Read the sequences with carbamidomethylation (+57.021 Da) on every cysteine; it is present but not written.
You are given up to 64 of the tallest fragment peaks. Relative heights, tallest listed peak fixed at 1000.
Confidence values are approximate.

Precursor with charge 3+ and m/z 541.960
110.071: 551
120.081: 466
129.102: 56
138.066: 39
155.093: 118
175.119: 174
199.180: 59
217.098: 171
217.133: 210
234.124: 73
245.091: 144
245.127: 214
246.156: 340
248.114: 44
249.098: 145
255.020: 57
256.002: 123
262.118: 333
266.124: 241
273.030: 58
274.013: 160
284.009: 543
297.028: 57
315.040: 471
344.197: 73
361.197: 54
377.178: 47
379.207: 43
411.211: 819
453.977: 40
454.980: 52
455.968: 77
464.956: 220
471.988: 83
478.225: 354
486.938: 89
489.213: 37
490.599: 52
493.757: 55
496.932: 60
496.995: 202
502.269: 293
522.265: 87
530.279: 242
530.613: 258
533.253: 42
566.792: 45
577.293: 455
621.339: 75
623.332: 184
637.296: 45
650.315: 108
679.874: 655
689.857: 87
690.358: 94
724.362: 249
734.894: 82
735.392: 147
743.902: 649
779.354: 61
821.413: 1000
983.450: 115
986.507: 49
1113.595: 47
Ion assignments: y1 (175.119); y2 (246.156); y4 (522.265); y5 (637.296); y8++ (502.269); y9++ (566.792); y10++ (623.332); y11++ (679.874); y12++ (743.902); b2 (266.124); b3 (379.207); b5 (621.339); b11++ (689.857); y8-NH3 (986.507); y8-NH3++ (493.757); y12-H2O++ (734.894); y12-NH3++ (735.392); b2-H2O (248.114); b2-NH3 (249.098); b3-H2O (361.197); imm(H) (110.071); imm(F) (120.081); b11++ 13C (690.358)
Candidate sequences:
- HQLLEPIRDFEAR - 99%
Elemental formula: C72H114N22O21 | Monoisotopic mass: 1622.8529 Da | Protein match: Tripartite motif-containing protein 29 (TRIM29, Q14134) | Position in protein: 211-223 | Neutral mass: 1622.858 Da

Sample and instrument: In terms of species, the sample is from Homo sapiens. Dissociation method: HCD.